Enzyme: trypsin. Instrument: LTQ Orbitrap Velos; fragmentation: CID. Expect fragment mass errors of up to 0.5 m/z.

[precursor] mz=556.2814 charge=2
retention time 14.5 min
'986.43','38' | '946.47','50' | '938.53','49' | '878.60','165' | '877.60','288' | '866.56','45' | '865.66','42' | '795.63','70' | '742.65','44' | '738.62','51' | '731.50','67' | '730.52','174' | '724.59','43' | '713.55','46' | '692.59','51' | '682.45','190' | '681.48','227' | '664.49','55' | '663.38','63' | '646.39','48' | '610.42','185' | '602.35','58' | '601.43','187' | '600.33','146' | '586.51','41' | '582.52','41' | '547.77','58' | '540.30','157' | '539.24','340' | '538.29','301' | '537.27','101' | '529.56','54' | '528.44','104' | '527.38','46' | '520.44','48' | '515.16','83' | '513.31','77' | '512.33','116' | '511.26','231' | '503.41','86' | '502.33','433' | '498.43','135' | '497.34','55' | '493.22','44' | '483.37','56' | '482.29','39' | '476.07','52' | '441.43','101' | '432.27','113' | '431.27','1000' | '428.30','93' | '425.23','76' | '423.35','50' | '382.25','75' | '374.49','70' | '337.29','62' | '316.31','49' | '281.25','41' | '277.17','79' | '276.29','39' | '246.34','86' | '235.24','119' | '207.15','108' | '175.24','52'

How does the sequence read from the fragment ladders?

The precursor ion (m/z 556.2814, charge 2+) has a neutral mass of 1110.548 Da.

The y series goes from the C-terminus, and its starting value is water plus a proton (19.018):
y1 175.24: +156.22 = R
y2 246.34: +71.10 = A
y4 431.27: +184.93 = a gap that may be A + N, or G + K/Q (this step gives no order)
y5 502.33: +71.06 = A
y6 601.43: +99.10 = V
y7 730.52: +129.09 = E
y8 877.60: +147.08 = F
From: last y ion; to: whole peptide (MH+); difference: 233.96 = a gap that may be A + Y, or F + S, or H + P, or M(+15.99) + S (this step gives no order)

The b series is read from the N-terminus and starts from a proton (1.007):
b2 235.24: +234.23 = a gap that may be A + Y, or F + S, or H + P, or M(+15.99) + S (this step gives no order)
b3 382.25: +147.01 = F
b4 511.26: +129.01 = E
b5 610.42: +99.16 = V
b6 681.48: +71.06 = A
b8 866.56: +185.08 = a gap that may be A + N, or G + K/Q (this step gives no order)
From: last b ion; to: whole peptide (MH+ - H2O); difference: 226.98 = a gap that may be A + R, or K/Q + V, or L/I + N (this step gives no order)

Reading, N- to C-terminus: [gap 234.23]FEVA[gap 185.08]AR (unresolved stretches are given as masses).

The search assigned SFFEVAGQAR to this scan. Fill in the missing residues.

The gap of 234.23 is SF, calculated 234.100.
The gap of 185.08 is GQ, calculated 185.080.
Whole peptide: calculated 1110.546 Da, measured 1110.548.

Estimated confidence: 99%
Explained peaks: 175.24: y1; 207.15: a2; 235.24: b2; 246.34: y2; 382.25: b3; 431.27: y4; 432.27: y4+i; 483.37: a4; 502.33: y5; 503.41: y5+i; 511.26: b4; 601.43: y6; 602.35: y6+i; 610.42: b5; 663.38: b6-H2O; 681.48: b6; 713.55: y7-NH3; 730.52: y7; 731.50: y7+i; 866.56: b8; 877.60: y8; 878.60: y8+i